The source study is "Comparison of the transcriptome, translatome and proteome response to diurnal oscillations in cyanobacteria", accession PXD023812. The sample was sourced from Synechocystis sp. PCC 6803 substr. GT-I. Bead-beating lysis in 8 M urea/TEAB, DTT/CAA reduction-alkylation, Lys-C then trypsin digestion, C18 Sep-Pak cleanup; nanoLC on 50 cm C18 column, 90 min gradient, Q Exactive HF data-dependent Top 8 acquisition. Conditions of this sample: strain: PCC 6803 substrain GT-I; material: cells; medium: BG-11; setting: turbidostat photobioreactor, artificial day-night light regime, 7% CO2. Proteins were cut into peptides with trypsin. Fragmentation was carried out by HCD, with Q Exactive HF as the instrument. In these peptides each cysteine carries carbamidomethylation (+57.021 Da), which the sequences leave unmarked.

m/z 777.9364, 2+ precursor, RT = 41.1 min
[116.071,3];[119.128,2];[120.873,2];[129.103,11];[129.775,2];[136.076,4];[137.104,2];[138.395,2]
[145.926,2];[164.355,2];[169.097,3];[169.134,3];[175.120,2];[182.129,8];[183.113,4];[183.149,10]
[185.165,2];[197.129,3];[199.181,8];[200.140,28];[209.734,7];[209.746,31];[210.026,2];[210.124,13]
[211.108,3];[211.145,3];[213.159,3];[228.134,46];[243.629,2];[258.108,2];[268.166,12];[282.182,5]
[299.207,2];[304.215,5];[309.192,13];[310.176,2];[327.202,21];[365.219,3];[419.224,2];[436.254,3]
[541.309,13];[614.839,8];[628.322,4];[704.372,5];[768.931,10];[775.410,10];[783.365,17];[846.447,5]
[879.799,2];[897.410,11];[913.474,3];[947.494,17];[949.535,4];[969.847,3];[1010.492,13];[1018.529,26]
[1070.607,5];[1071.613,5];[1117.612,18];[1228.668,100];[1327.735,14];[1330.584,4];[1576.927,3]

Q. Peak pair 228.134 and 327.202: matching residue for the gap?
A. That is a gap of 99.068, so it matches valine (V) (residue mass 99.068).

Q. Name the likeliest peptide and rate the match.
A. QVVPIATAAYPTPAR
How sure: high, 99%

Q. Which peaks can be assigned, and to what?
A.
1228.67,y12
228.13,b2
200.14,a2
1018.53,y10
327.20,b3
947.49,y9
1327.74,y13
541.31,y5
309.19,b3-H2O
210.12,b2-H2O
775.41,y7
183.15,int. PI-CO
768.93,precursor-H2O^2
614.84,y12^2
846.45,y8
282.18,int. PIA
704.37,y6
136.08,imm Y
169.13,int. VP-CO
169.10,int. PA
211.11,b2-NH3
197.13,int. VP
211.15,int. PI
175.12,y1
299.21,a3
310.18,b3-NH3

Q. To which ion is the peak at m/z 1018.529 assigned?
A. m/z 1018.529 is labelled y10, which refers to the last 10 residues (ATAAYPTPAR), charge 1+.

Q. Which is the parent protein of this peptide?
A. dTDP-4-dehydrorhamnose reductase (rfbD, P72621), residues 226 to 240.

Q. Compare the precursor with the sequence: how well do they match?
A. Computed m/z 777.9356, giving +1.1 ppm error.